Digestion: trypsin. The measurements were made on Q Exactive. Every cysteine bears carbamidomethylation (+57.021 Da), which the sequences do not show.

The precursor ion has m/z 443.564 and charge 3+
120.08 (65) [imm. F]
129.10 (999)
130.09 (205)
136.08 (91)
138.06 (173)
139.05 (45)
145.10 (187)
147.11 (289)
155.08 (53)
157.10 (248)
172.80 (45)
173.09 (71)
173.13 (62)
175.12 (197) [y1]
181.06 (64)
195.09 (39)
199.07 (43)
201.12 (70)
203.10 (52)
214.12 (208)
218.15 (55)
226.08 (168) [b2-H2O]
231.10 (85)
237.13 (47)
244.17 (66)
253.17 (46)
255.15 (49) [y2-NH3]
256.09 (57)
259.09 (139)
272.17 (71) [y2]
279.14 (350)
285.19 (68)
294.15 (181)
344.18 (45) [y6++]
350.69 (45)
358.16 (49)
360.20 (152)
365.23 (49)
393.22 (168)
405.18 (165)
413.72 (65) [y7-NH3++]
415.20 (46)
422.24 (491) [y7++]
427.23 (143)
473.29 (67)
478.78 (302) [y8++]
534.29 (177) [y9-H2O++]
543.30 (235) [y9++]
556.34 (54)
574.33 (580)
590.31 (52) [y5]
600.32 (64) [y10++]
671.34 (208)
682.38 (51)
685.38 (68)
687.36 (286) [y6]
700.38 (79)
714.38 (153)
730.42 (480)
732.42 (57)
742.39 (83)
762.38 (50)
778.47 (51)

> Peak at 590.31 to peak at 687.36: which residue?
Subtraction gives 97.05, which matches the residue mass of proline (P) (97.05).

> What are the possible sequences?
ENEIRPFGNPR
ID confidence: almost certain

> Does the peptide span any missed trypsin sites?
The peptide contains none.

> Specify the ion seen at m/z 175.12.
m/z 175.12 is due to y1, that is, the last residue (R), charge 1+.

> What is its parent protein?
Ferredoxin-dependent glutamate synthase 1, chloroplastic/mitochondrial (GLU1, Q9ZNZ7), residues 366 to 376; number of other genes with the same peptide: 3.

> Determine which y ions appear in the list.
y1, y2, y5, y6, y7, y8, y9 and y10.